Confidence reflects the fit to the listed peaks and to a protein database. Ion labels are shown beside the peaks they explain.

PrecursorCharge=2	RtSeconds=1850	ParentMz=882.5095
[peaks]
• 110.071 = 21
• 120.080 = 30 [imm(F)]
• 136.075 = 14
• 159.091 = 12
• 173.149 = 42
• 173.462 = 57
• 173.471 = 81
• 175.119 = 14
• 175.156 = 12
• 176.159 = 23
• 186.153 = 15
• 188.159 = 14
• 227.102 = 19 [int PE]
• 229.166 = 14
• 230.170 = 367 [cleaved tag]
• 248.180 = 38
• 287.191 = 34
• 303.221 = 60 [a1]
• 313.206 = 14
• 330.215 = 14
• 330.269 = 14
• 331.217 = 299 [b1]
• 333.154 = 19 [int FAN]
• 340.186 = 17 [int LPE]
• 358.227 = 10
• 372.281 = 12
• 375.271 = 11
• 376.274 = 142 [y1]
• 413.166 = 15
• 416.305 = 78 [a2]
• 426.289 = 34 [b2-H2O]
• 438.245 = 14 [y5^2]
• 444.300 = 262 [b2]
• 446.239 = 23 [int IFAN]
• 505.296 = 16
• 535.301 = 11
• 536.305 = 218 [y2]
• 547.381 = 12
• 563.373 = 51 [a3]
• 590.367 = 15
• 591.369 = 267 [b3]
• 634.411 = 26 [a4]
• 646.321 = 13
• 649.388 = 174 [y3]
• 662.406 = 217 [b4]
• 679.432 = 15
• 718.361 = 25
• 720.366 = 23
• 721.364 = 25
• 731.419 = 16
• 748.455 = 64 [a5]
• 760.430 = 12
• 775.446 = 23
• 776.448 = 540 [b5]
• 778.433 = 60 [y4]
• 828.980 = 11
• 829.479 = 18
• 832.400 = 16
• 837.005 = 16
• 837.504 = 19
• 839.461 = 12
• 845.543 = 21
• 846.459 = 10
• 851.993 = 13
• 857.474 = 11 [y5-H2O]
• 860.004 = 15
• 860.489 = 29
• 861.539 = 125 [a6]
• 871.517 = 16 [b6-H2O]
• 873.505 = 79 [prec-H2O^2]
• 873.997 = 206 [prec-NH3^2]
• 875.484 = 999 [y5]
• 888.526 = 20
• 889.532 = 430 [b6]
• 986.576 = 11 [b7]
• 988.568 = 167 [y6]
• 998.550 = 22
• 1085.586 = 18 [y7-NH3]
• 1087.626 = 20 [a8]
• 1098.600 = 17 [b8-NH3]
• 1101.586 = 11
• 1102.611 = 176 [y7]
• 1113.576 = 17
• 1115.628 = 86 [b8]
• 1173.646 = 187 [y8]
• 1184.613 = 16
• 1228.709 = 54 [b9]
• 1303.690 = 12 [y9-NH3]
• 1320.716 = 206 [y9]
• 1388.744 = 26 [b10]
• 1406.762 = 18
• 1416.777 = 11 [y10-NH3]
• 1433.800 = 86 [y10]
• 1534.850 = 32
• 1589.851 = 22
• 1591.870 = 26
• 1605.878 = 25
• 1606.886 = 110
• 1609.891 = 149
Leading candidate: (tmt)-TIFANLPEIC(cam)K(tmt)
P(correct): 0.99
Runners-up: none
PTMs: a TMT 6/10/11-plex tag on the N-terminus, carbamidomethylation on C10 and a TMT 6/10/11-plex tag on K11
Theoretical neutral mass: 1763.0057 Da
Precursor mass error: -0.7 ppm
Share of listed intensity explained: 82%
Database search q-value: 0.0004
Taxon: Chaetomium thermophilum
Order taken from the database: none

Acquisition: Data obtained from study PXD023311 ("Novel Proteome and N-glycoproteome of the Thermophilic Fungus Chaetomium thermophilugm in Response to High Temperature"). Material from Thermochaetoides thermophila was analysed. Experimental condition: strain: CGMCC 3.17990; material: mycelium; medium: CCM medium; time: 3 days growth; temperature: 30, 50 and 55 °C mixed in one TMT set; fraction: 2. The digestion used trypsin. How were the spectra acquired? On Q Exactive Plus, using HCD.